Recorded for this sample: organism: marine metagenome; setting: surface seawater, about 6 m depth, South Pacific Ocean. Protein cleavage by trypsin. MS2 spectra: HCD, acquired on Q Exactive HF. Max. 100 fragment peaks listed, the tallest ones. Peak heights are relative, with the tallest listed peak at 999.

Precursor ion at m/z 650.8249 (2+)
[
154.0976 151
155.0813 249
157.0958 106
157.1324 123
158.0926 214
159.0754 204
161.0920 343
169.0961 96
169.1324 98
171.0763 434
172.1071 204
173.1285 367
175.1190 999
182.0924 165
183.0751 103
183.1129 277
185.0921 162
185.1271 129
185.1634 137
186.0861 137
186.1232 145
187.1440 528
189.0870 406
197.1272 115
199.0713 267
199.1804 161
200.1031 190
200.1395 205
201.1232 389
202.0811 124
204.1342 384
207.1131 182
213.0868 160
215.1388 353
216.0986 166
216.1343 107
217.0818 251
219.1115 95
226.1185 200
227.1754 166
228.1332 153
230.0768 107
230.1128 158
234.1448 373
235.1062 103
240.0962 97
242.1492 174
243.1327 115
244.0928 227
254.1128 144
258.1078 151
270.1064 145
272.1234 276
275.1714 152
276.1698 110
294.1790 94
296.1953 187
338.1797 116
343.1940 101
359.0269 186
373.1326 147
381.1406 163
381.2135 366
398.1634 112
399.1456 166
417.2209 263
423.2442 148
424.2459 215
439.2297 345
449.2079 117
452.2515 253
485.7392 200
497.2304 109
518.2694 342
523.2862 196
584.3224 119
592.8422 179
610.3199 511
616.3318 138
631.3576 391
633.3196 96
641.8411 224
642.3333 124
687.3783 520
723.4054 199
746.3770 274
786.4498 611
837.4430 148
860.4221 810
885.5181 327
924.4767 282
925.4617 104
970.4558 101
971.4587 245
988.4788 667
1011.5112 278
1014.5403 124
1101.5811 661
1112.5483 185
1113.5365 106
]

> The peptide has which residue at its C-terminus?
It is lysine (K).

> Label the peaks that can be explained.
234.1448 y2
381.2135 y3
452.2515 y4
523.2862 y5
610.3199 y6
723.4054 y7
837.4430 y8
924.4767 y9
1011.5112 y10
1112.5483 y11
189.0870 b2
216.1343 y2-H2O
171.0763 b2-H2O
272.1234 b3-H2O
161.0920 a2

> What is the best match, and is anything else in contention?
STTSSNLSAAFSK (0.99)